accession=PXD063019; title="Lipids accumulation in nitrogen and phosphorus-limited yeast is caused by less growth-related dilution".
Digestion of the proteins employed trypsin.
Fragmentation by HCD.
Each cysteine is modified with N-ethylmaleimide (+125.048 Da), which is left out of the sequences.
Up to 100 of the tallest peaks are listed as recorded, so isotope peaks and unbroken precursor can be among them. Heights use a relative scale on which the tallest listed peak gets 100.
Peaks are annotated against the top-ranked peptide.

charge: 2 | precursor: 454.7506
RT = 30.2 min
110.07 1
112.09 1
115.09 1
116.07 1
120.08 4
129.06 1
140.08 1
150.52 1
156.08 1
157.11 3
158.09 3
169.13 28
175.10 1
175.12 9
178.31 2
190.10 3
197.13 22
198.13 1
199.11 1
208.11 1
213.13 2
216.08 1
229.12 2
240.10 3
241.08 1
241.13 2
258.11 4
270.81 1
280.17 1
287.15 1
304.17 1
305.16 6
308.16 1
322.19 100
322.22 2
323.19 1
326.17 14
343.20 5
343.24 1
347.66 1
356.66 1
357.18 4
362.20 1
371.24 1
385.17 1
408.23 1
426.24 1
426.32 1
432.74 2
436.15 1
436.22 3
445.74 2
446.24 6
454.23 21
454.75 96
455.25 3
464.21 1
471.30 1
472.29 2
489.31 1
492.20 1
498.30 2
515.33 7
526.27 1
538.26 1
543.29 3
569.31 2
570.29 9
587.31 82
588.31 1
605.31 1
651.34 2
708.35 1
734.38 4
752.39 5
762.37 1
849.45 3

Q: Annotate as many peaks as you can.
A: imm(R-NH3) at 112.09 | imm(F) at 120.08 | y1-H2O at 157.11 | y1-NH3 at 158.09 | y1 at 175.12 | b2-NH3 at 241.13 | y2-NH3 at 305.16 | y2 at 322.19 | y2 13C at 323.19 | a3 at 343.24 | b3 at 371.24 | parent-NH3++ at 446.24 | parent++ at 454.75 | parent++ 13C at 455.25 | b4 at 472.29 | y4 at 538.26 | b5-H2O at 569.31 | b5-NH3 at 570.29 | b5 at 587.31 | b5 13C at 588.31 | y5 at 651.34 | b6 at 734.38 | y6 at 752.39

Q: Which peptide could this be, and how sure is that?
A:
- RTLTDFR (very strong, 99%)